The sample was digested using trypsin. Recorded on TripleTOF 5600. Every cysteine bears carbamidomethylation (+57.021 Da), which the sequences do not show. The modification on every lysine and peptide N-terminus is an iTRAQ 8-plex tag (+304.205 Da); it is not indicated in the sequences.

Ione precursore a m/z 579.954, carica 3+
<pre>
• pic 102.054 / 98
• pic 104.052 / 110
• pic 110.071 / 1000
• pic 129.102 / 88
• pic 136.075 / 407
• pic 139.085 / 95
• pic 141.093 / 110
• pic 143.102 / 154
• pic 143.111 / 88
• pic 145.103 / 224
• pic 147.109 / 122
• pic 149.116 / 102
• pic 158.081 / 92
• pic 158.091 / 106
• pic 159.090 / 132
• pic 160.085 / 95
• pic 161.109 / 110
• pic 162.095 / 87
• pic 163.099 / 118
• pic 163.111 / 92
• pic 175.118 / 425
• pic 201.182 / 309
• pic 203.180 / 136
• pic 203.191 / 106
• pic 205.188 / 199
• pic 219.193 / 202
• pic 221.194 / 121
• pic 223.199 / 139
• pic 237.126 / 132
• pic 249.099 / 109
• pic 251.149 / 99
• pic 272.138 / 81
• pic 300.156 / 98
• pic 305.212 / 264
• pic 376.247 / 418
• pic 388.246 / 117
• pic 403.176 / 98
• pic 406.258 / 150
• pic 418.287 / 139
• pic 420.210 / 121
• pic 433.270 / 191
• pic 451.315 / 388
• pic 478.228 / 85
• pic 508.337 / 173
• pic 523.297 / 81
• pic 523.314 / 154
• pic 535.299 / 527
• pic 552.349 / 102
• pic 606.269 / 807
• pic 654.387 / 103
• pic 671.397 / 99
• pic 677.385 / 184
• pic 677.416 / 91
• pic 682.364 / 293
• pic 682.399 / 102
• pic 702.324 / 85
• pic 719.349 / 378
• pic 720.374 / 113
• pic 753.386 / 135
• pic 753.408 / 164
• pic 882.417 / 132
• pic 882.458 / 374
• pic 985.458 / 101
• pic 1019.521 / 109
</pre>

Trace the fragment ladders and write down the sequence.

Precursor at m/z 579.954 and 3+, hence neutral mass 1736.840 Da.

In the y series, reading runs from the C-terminus and begins at water plus a proton (19.018):
y1 175.118: +156.100 = R
y3 420.210: +245.092 = possibly M + N
y5 606.269: +186.059 = possibly A + D, or E + G
y6 719.349: +113.080 = L/I
y8 985.458: +266.109 = possibly E + H
From the end of the y ladder to the whole peptide (MH+): 752.39 = an unassigned stretch

b ions, from the N-terminus, starting at a proton (1.007):
b1 406.258: +405.251 = T with the terminal +304.21
b2 535.299: +129.041 = E
b3 682.364: +147.065 = F
b4 753.408: +71.044 = A
b5 882.458: +129.050 = E
b6 1019.521: +137.063 = H

So far the sequence reads TEFAEHL[186.059][245.092]R, with masses in place of the unread parts. Any L could be I.

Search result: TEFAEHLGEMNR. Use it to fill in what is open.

Gap 186.059 -> GE (186.064)
Gap 245.092 -> MN (245.083)
Whole peptide: calculated 1736.846 Da, measured 1736.840.

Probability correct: 99%
Peak assignments: y1 175.118; y3 420.210; y5 606.269; y6 719.349; y8 985.458; b1 406.258; b2 535.299; b3 682.364; b4 753.408; b5 882.458; b6 1019.521; y1-NH3 158.091; y2-NH3 272.138; y3-NH3 403.176; y6-NH3 702.324; a3 654.387; internal-HL 251.149; internal-LGE 300.156; immonium E 102.054; immonium M 104.052; immonium H 110.071; intact tag 305.212